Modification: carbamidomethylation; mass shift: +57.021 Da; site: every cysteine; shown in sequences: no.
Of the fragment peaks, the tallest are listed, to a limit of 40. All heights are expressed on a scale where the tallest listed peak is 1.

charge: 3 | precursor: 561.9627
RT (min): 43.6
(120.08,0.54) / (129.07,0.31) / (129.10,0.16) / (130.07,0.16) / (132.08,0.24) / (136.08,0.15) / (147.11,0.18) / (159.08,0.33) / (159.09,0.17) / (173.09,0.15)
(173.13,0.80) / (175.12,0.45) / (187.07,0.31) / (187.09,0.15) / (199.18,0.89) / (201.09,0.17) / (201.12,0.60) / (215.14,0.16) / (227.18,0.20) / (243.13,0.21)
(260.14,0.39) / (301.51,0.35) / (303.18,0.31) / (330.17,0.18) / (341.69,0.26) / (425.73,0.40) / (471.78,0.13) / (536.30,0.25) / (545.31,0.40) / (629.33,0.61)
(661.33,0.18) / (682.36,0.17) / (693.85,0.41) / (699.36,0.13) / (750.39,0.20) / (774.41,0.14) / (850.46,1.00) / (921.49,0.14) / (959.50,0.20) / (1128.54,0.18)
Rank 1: LISLEYDPAHAEVAR - very likely, 90%
Modified residues: none
Calculated mass: 1682.8628 Da
Mass error: +2.1 ppm
Matched intensity: 36%
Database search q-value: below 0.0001
Observed mass: 1682.866 Da
Annotation: 136.08 -> Imm-Y; 175.12 -> y1+; 199.18 -> a2+; 227.18 -> b2+; 330.17 -> int SLE; 341.69 -> y6++; 425.73 -> y8++; 545.31 -> y5+; 661.33 -> b12-H2O++; 682.36 -> y6+; 850.46 -> y8+; 1128.54 -> y10+

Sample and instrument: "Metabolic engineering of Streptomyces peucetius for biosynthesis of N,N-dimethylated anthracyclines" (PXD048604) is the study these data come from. The sample is from Streptomyces peucetius subsp. caesius. Digest: trypsin. Spectra from Q Exactive HF, fragmentation method HCD.